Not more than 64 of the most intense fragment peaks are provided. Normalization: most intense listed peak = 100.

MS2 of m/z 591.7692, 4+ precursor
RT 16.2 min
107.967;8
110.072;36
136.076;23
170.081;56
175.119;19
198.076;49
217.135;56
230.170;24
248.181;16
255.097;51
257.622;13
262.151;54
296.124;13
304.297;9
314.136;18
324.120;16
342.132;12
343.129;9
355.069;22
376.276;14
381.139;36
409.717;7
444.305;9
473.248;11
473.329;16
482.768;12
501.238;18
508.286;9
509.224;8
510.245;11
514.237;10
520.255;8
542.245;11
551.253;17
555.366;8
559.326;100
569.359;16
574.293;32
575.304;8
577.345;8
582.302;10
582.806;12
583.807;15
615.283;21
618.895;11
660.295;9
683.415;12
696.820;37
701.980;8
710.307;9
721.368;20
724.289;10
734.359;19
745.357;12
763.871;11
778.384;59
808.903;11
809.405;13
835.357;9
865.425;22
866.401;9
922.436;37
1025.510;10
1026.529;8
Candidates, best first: {"(+229.16)-TLMEC(+57.02)C(+57.02)RPDHGYTHDSR": 0.90}
Calculated mass: 2363.0408 Da; Precursor error: +2.9 ppm; Cleavages seen: 6 of 16; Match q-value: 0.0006
Annotation: 175.119 y1, 262.151 y2, 514.237 y4, 257.622 y4 2+, 615.283 y5, 444.305 b2, 696.820 b9 2+, 110.072 immonium H, 136.076 immonium Y, 230.170 whole tag

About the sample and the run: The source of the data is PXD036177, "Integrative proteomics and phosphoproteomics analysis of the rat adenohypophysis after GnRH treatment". Source species: Rattus norvegicus. Conditions of this sample: material: adenohypophysis; multiplexed conditions: negative control and GnRH (gonadorelin) treated. Cleavage enzyme: trypsin. Mass spectrometer Q Exactive HF, fragmentation HCD.